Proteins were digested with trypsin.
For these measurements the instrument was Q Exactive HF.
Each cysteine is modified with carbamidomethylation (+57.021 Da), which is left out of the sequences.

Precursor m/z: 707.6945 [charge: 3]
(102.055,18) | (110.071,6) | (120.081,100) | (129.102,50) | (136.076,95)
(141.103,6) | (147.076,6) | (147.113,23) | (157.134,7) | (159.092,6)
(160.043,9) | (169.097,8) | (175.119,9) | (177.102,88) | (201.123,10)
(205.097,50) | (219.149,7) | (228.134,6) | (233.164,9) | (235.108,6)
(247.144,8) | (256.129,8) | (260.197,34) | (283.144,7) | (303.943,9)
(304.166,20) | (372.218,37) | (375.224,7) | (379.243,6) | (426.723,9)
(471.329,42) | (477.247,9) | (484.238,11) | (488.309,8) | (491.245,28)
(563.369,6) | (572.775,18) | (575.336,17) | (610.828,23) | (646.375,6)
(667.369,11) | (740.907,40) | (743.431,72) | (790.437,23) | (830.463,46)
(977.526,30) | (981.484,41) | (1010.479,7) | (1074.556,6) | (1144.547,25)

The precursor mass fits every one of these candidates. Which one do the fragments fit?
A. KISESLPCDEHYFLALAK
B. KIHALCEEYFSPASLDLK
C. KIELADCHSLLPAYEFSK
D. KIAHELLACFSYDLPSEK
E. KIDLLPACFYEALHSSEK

Option B.

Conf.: 0.99
Interpreted peaks: 102.055 -> imm. E, 110.071 -> imm. H, 120.081 -> imm. F, 129.102 -> y1-H2O, 136.076 -> imm. Y, 141.103 -> internal-PA-CO, 147.113 -> y1, 169.097 -> internal-PA, 201.123 -> internal-SL, 235.108 -> internal-FS, 256.129 -> internal-SPA, 260.197 -> y2, 372.218 -> y7++, 375.224 -> y3, 379.243 -> b3, 426.723 -> b7++, 484.238 -> internal-PASLD, 488.309 -> y4, 491.245 -> b8++, 563.369 -> b5, 572.775 -> b9++, 575.336 -> y5, 646.375 -> y6, 743.431 -> y7, 830.463 -> y8, 977.526 -> y9, 981.484 -> b8, 1144.547 -> b9